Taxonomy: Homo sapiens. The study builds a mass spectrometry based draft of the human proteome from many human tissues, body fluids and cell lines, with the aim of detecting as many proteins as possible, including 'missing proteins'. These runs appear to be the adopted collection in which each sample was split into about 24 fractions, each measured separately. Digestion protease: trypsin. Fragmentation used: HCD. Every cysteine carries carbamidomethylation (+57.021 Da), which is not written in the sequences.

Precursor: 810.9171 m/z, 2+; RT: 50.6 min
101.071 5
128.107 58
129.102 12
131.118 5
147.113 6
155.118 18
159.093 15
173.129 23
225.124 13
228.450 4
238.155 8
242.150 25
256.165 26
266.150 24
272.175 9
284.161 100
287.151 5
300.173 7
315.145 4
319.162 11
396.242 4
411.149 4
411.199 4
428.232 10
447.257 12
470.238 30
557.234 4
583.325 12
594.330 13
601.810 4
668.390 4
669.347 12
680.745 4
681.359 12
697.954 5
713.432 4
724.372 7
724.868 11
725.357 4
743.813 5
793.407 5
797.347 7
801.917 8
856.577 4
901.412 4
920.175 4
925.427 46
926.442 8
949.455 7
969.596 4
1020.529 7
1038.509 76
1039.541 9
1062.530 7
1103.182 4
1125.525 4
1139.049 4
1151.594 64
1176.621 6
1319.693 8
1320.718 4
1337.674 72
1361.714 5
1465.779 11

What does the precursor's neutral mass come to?
The value is 1619.820 Da, the product of (m/z − 1.00728) and 2.

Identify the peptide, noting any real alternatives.
(ac)-LQWLLDESFKGDK, 99%

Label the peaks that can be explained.
b2 = 284.161, y9 = 1038.509, y11 = 1337.674, y10 = 1151.594, a1 = 128.107, y8 = 925.427, b3 = 470.238, a2 = 256.165, b2-H2O = 266.150, immonium W = 159.093, y5 = 594.330, y1-H2O = 129.102, b4 = 583.325, y11^2 = 669.347, y6 = 681.359, y4 = 447.257, y3 = 319.162, y12-H2O^2 iso1 = 724.868, int(QWL) = 428.232, int(WL-CO) = 272.175, precursor-H2O^2 = 801.917, y12-H2O^2 = 724.372, int(WL) = 300.173, y1 = 147.113, int(QW-CO) = 287.151, immonium Q = 101.071, int(QW) = 315.145

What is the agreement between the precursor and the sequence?
The calculated value is m/z 810.9170, and the resulting error is +0.1 ppm.

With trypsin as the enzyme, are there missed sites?
Number missed: 1, directly after K10.

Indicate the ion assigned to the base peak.
You are looking at b2 at m/z 284.161, which corresponds to the first 2 residues (LQ), charge 1+.